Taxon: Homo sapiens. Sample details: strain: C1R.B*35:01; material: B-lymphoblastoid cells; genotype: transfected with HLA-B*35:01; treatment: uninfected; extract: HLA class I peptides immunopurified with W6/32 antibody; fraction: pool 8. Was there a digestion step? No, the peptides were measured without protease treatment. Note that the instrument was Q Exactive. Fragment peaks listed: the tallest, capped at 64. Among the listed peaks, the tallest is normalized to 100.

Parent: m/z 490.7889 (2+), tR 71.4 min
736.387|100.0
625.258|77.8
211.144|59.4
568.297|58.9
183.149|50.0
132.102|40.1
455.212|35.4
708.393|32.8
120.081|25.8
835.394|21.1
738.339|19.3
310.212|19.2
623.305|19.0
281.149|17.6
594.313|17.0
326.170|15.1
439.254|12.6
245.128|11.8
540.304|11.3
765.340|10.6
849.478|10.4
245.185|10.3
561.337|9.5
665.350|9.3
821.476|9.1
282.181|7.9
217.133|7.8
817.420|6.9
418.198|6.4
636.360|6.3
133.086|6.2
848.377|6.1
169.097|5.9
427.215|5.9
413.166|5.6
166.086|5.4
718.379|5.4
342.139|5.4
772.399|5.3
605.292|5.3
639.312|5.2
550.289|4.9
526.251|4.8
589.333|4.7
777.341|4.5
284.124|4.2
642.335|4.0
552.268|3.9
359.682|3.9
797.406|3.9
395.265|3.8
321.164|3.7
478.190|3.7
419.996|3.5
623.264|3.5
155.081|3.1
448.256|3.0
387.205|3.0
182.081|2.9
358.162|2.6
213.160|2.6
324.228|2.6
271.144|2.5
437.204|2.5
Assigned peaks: 132.102 y1; 245.185 y2; 211.144 b2; 324.228 b3; 439.254 b4; 568.297 b5; 665.350 b6; 736.387 b7; 849.478 b8; 395.265 y4-H2O; 550.289 b5-H2O; 718.379 b7-H2O; 183.149 a2; 540.304 a5; 708.393 a7; 821.476 a8; 169.097 internal PA; 282.181 internal PAI; 326.170 internal PLD; 358.162 internal LDE; 413.166 internal DEPA; 455.212 internal PLDE; 552.268 internal PLDEP; 623.305 internal PLDEPA
Putative peptide: LPLDEPAIL
Estimated probability: 98%
Other candidates: none
Chemical formula: C46H77N9O14
Calculated monoisotopic mass: 979.5590 Da
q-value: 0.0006
Source protein: Zinc finger C3HC-type protein 1 (ZC3HC1, Q86WB0)
Residues: 170-178
Species: Homo sapiens
Measured neutral mass: 979.563 Da
Order taken from the database: L1-P2